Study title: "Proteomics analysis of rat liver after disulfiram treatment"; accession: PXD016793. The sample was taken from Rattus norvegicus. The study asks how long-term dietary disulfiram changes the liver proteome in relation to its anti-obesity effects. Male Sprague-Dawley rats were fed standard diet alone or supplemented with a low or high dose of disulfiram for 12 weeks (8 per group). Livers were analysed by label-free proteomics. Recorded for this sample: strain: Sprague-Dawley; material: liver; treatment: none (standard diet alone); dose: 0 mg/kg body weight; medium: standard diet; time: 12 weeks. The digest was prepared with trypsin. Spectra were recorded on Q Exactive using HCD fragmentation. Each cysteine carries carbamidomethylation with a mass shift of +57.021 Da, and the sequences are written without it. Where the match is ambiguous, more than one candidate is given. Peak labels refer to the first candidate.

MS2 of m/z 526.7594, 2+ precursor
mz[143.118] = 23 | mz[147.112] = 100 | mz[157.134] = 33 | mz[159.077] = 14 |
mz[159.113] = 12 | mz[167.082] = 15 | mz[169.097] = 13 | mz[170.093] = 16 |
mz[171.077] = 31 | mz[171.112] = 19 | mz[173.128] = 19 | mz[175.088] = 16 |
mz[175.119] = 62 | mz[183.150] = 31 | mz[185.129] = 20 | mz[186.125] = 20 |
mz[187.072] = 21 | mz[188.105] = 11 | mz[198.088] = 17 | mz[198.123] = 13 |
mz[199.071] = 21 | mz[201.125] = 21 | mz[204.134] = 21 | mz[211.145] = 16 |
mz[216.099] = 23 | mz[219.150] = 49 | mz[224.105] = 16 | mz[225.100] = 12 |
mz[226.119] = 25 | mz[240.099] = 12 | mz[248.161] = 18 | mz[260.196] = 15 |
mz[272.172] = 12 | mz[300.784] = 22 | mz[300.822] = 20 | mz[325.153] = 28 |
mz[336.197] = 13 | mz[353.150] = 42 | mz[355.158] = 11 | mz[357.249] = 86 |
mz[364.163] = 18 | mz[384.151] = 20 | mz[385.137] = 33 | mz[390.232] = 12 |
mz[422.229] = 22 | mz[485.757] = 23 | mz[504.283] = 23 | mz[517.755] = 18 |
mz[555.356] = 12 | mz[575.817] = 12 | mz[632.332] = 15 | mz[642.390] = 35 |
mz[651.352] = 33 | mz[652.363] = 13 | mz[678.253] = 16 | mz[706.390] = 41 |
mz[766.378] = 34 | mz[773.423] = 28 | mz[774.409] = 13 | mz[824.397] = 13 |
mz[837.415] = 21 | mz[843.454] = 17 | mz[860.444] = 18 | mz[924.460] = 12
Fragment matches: 147.11 y1, 357.25 y3, 766.38 y6, 651.35 y5, 385.14 b4-NH3, 773.42 y7-CH4SO, 504.28 y4, 216.10 b2, 837.42 y7, 199.07 b2-NH3, 384.15 b4-H2O, 860.44 y8-CH4SO, 517.76 precursor-H2O 2+, 198.09 b2-H2O, 678.25 b6-H2O, 260.20 y2, 188.11 a2
Interpretation: QSADFM[+15.9949]PLK [99%]
Molecular formula: C46H73N11O15S
Error: +3.2 ppm
From protein: Atypical kinase COQ8A, mitochondrial (Coq8a, Q5BJQ0)
Observed mass: 1051.504 Da
Residues the ladder does not order: Q1-S2